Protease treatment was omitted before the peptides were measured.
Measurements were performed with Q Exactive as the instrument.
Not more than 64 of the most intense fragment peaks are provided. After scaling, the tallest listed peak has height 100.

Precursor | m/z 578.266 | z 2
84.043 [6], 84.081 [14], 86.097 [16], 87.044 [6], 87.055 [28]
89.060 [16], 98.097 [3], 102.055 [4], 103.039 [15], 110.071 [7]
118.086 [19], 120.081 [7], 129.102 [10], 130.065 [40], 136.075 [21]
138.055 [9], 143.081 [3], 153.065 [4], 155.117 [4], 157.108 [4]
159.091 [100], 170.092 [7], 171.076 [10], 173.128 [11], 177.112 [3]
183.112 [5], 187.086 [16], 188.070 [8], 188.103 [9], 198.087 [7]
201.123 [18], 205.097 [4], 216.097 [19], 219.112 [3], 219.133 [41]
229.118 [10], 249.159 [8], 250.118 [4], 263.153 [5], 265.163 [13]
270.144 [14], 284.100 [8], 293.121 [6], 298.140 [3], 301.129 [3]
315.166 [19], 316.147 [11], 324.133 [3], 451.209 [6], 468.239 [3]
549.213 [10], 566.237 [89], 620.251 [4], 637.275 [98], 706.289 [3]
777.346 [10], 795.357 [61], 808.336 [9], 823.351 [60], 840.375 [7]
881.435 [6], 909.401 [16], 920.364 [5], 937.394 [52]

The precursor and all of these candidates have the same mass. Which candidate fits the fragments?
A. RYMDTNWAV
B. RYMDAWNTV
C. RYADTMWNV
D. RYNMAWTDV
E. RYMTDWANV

B = RYMDAWNTV. Matches among the b and y ions: 3 for A, 7 for B, 1 for C, 1 for D and 2 for E.

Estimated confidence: firm, 99%
Peak labels: 87.055 is Imm-N, 118.086 is y1, 136.075 is Imm-Y, 159.091 is Imm-W, 188.103 is NT-CO internal, 198.087 is NT-H2O internal, 201.123 is y2-H2O, 216.097 is NT internal, 219.133 is y2, 301.129 is WN internal, 315.166 is y3-H2O, 316.147 is y3-NH3, 451.209 is b3, 549.213 is b4-NH3, 566.237 is b4, 620.251 is b5-NH3, 637.275 is b5, 795.357 is a6, 823.351 is b6, 909.401 is a7, 920.364 is b7-NH3, 937.394 is b7